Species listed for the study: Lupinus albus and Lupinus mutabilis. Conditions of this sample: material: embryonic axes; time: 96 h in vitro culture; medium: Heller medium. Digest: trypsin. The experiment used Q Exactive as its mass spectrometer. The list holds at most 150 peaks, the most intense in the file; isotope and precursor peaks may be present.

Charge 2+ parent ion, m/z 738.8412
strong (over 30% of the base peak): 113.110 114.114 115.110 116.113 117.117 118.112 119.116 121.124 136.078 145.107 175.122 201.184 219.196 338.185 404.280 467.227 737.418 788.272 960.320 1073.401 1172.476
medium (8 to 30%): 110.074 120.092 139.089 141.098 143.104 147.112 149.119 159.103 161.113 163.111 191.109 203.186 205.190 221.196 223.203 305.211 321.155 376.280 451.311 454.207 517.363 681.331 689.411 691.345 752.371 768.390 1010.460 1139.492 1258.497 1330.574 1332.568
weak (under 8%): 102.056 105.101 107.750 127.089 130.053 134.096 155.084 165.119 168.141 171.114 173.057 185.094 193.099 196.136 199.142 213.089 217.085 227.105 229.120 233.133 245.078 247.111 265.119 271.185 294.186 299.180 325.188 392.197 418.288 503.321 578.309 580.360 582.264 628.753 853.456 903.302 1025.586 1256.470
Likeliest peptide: [iTRAQ8plex]-VIGDC[Methylthio]GDEYR (near certain)
PTMs: an iTRAQ 8-plex tag on the N-terminus and methylthio (MMTS) blocking on C5
Calculated mass: 1475.6692 Da
Error: -0.9 ppm
Backbone bonds with an ion: 8 of 9
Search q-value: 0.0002
Neutral mass: 1475.668 Da
Stretches of unproven order: C5-G6
Peaks accounted for: 175.122 is y1; 338.185 is y2; 467.227 is y3; 582.264 is y4; 788.272 is y6; 903.302 is y7; 960.320 is y8; 1073.401 is y9; 404.280 is b1; 517.363 is b2; 689.411 is b4; 1010.460 is b7; 1139.492 is b8; 321.155 is y2-17; 376.280 is a1; 171.114 is internal-IG; 173.057 is internal-GD; 217.085 is internal-DE-28; 245.078 is internal-DE; 102.056 is imm E; 136.078 is imm Y; 305.211 is tag ion; 113.110 is reporter ion; 114.114 is reporter ion; 115.110 is reporter ion; 116.113 is reporter ion; 117.117 is reporter ion; 118.112 is reporter ion; 119.116 is reporter ion